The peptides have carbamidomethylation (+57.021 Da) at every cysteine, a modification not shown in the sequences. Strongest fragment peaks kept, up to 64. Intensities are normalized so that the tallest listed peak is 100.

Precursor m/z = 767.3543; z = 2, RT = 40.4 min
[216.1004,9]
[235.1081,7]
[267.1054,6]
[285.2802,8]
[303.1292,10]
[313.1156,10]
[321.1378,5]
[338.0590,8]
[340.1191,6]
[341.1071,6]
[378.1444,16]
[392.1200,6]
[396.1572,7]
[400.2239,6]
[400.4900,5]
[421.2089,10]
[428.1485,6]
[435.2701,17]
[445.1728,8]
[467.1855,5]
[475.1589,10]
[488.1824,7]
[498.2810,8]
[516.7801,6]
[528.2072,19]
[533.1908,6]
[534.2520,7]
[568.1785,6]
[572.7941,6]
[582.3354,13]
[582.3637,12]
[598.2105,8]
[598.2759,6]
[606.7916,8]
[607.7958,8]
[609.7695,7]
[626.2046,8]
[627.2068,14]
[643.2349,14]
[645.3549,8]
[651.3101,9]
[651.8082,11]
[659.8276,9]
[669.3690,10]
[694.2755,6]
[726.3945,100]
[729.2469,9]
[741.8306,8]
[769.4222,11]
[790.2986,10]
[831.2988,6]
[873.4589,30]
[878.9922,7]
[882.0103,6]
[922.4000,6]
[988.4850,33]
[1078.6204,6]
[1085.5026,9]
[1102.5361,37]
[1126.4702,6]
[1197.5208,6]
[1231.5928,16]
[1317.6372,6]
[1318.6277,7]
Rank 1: ESSQNDFGSFFLR (prob. 99%)
Elemental formula: C68H96N18O23 | Mass error: +2.9 ppm | Intensity explained: 46% | Cleavages seen: 8 of 12 | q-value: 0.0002 | Neutral mass: 1532.694 Da
Ion assignments:
726.39 → y6
1102.54 → y9
988.49 → y8
873.46 → y7
528.21 → b5-H2O
435.27 → y3
643.23 → b6-H2O
582.34 → y4
790.30 → b7-H2O
669.37 → y5
303.13 → int(SSQ)
1085.50 → y9-NH3
606.79 → y10-H2O++
235.11 → int(SF)
1317.64 → y11

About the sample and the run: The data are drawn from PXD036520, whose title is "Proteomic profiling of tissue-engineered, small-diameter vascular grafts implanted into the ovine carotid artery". The sample is from Ovis aries. The protein sample was treated with trypsin for digestion. The mass spectrometer used for acquisition was timsTOF Pro.